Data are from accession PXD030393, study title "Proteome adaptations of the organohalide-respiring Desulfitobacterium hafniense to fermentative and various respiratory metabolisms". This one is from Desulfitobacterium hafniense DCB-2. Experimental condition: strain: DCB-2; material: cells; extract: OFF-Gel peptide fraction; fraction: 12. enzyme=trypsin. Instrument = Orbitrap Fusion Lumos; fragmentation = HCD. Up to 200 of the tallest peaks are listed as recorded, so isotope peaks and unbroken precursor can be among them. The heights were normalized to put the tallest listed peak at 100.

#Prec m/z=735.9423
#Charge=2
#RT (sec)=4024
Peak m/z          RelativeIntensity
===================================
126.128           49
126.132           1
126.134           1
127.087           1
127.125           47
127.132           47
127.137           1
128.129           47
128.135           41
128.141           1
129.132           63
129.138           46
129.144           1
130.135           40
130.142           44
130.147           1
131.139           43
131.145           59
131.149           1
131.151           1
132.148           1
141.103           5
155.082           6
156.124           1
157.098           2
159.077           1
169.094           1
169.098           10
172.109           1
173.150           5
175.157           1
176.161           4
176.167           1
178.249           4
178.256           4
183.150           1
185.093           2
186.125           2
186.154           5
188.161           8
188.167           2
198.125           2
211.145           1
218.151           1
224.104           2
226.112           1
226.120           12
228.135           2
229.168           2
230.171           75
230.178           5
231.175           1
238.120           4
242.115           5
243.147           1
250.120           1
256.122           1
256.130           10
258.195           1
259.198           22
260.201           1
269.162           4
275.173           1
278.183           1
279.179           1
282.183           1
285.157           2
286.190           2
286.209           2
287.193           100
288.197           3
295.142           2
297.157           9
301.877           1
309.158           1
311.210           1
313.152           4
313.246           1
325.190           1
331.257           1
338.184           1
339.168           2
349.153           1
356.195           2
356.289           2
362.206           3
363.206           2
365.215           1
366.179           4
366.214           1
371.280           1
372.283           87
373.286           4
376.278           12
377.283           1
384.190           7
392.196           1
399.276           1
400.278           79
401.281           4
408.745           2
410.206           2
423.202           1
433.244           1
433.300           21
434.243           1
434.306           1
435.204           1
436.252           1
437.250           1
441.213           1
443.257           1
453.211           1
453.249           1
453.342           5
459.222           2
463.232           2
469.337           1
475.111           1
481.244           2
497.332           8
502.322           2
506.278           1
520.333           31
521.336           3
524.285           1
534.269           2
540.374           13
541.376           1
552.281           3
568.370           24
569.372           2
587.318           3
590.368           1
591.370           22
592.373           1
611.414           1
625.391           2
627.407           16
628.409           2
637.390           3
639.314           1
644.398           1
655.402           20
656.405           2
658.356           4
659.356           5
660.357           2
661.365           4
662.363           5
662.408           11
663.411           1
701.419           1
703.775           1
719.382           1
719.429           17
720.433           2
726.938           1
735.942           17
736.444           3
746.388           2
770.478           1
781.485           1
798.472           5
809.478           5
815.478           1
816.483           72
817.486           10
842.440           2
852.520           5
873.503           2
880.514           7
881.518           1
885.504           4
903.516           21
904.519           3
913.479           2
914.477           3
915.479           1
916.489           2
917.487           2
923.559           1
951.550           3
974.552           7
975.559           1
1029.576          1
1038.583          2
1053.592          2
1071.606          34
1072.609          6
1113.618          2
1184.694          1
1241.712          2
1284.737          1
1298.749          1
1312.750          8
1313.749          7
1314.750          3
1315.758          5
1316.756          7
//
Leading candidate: (tmt)-GLPASPGAASGK(tmt)
Assignment confidence: 99%
Molecular formula: C59[13C]8H113N15[15N]2O19
Theoretical neutral mass: 1469.8608 Da
Error: +6.3 ppm
Share of listed intensity explained: 88%
Bonds covered: 11 of 11
Protein: Pyruvate, phosphate dikinase (Dhaf_4251, B8FUI7)
Residues: 393-404
Neutral mass: 1469.870 Da
Residues the ladder does not order: none
Fragment assignments: tag reporter at 126.13; tag reporter at 126.13; tag reporter at 126.13; internal PG-CO at 127.09; tag reporter at 127.13; tag reporter at 127.13; tag reporter at 127.14; tag reporter at 128.13; tag reporter at 128.14; tag reporter at 128.14; tag reporter at 129.13; tag reporter at 129.14; tag reporter at 129.14; tag reporter at 130.14; tag reporter at 130.14; tag reporter at 130.15; tag reporter at 131.14; tag reporter at 131.15; tag reporter at 131.15; tag reporter at 131.15; tag reporter iso1 at 132.15; internal PA-CO at 141.10; internal PG at 155.08; internal SP-CO at 157.10; internal AS at 159.08; internal PA at 169.10; internal LP-CO at 183.15; internal SP at 185.09; internal LP at 211.15; internal SPG-H2O at 224.10; internal PGA at 226.12; cleaved tag at 230.17; cleaved tag iso1 at 231.18; internal PAS-H2O at 238.12; internal SPG at 242.12; internal PAS at 256.13; a1 at 259.20; a1 iso1 at 260.20; internal LPA at 282.18; b1 at 287.19; b1 iso1 at 288.20; internal PGAA at 297.16; internal ASPG at 313.15; a2 at 372.28; a2 iso1 at 373.29; y1 at 376.28; y1 iso1 at 377.28; internal PGAAS at 384.19; b2 at 400.28; b2 iso1 at 401.28; y7^2+ at 408.75; internal PASPG at 410.21; y2 at 433.30; y2 iso1 at 434.31; internal PGAASG at 441.21; y8-H2O^2+ at 443.26; a3 at 469.34; internal PASPGA at 481.24; b3 at 497.33; y3-H2O at 502.32; y3 at 520.33; y3 iso1 at 521.34; a4 at 540.37; a4 iso1 at 541.38; b4 at 568.37; b4 iso1 at 569.37; y4 at 591.37; y4 iso1 at 592.37; a5 at 627.41; a5 iso1 at 628.41; b5-H2O at 637.39; y5-H2O at 644.40; b5 at 655.40; b5 iso1 at 656.41; y5 at 662.41; y5 iso1 at 663.41; y6-H2O at 701.42; y6 at 719.43; y6 iso1 at 720.43; parent-H2O^2+ at 726.94; parent^2+ at 735.94; parent^2+ iso1 at 736.44; a7 at 781.49; y7-H2O at 798.47; b7 at 809.48; y7 at 816.48; y7 iso1 at 817.49; a8 at 852.52; b8 at 880.51; b8 iso1 at 881.52; y8-H2O at 885.50; y8 at 903.52; y8 iso1 at 904.52; a9 at 923.56; b9 at 951.55; y9 at 974.55; y9 iso1 at 975.56; b10 at 1038.58; y10-H2O at 1053.59; y10 at 1071.61; y10 iso1 at 1072.61; y11 at 1184.69